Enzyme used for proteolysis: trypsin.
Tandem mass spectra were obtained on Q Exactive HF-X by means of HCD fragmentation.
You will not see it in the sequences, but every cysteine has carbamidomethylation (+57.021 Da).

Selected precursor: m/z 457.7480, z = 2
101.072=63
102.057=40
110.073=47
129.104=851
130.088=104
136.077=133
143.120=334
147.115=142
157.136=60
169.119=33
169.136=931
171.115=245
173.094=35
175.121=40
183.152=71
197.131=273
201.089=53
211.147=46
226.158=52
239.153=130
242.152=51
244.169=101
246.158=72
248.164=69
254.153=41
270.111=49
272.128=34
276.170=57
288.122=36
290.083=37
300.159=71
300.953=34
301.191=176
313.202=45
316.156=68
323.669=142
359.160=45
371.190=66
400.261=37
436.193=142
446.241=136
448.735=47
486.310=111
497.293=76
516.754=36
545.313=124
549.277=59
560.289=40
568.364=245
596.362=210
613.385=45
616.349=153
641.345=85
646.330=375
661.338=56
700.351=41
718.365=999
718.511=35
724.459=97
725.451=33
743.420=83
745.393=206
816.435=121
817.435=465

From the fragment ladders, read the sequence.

The precursor ion at m/z 457.7480 carries charge 2+, so its neutral mass is 913.481 Da.

y ladder from the C-terminus, baseline water + proton = 19.018:
y1 147.115: +128.097 = K
y2 244.169: +97.054 = P
y3 301.191: +57.022 = G
y4 400.261: +99.070 = V
y5 560.289: +160.028 = C(+57.02)
y6 661.338: +101.049 = T
y7 718.365: +57.027 = G
y8 817.435: +99.070 = V
Remaining mass between the last y ion and MH+: 97.05 = P

b ladder as read from the N-terminus, with a proton (1.007) as the base:
b2 197.131: +196.124 = a gap that may be P + V (this step gives no order)
b3 254.153: +57.022 = G

The matched sequence, PVGTCVGPK, has a theoretical mass of 913.469 Da.

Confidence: 99%
Explained peaks: 147.12 -> y1; 244.17 -> y2; 301.19 -> y3; 400.26 -> y4; 560.29 -> y5; 661.34 -> y6; 718.37 -> y7; 817.44 -> y8; 197.13 -> b2; 254.15 -> b3; 129.10 -> y1-18; 130.09 -> y1-17; 700.35 -> y7-18; 169.14 -> a2; 226.16 -> a3